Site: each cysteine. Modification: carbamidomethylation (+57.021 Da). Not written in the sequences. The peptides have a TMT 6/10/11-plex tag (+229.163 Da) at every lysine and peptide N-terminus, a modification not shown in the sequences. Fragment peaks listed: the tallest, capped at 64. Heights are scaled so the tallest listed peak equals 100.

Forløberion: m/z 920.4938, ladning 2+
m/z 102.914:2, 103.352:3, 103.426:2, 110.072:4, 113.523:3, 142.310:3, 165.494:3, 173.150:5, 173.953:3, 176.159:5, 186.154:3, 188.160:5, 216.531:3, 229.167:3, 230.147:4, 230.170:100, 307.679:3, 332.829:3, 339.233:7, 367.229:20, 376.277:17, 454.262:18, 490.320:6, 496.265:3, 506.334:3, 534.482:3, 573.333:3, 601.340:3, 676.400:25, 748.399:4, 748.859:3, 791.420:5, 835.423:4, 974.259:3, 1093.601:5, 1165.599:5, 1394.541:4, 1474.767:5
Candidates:
  HSFFSTIDWNK (secure)
Mods: only the fixed ones; Calculated mass: 1838.9721 Da; Precursor error: +0.5 ppm; Explained intensity: 68%; Bonds covered: 7 of 10; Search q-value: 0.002; Protein match: Ribosomal protein S6 kinase alpha-3 (RPS6KA3, P51812); Location: 324-334; Organism: Homo sapiens; Precursor neutral mass: 1838.973 Da
Peak labels:
m/z 102.914:2 "unassigned", 103.352:3 "unassigned", 103.426:2 "unassigned", 110.072:4 "immonium H", 113.523:3 "unassigned", 142.310:3 "unassigned", 165.494:3 "unassigned", 173.150:5 "unassigned", 173.953:3 "unassigned", 176.159:5 "unassigned", 186.154:3 "unassigned", 188.160:5 "unassigned", 216.531:3 "unassigned", 229.167:3 "unassigned", 230.147:4 "unassigned", 230.170:100 "tag ion", 307.679:3 "unassigned", 332.829:3 "unassigned", 339.233:7 "a1", 367.229:20 "b1", 376.277:17 "y1", 454.262:18 "b2", 490.320:6 "y2", 496.265:3 "unassigned", 506.334:3 "unassigned", 534.482:3 "unassigned", 573.333:3 "a3", 601.340:3 "unassigned", 676.400:25 "y3", 748.399:4 "b4", 748.859:3 "unassigned", 791.420:5 "y4", 835.423:4 "unassigned", 974.259:3 "unassigned", 1093.601:5 "unassigned", 1165.599:5 "unassigned", 1394.541:4 "unassigned", 1474.767:5 "unassigned"

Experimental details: Source species: Homo sapiens. Experimental condition: material: lysate mix of HEK293, K-562, HepG2 cells and placenta; method: kinobeads pull-down, TMT labelled. Proteolysis: trypsin.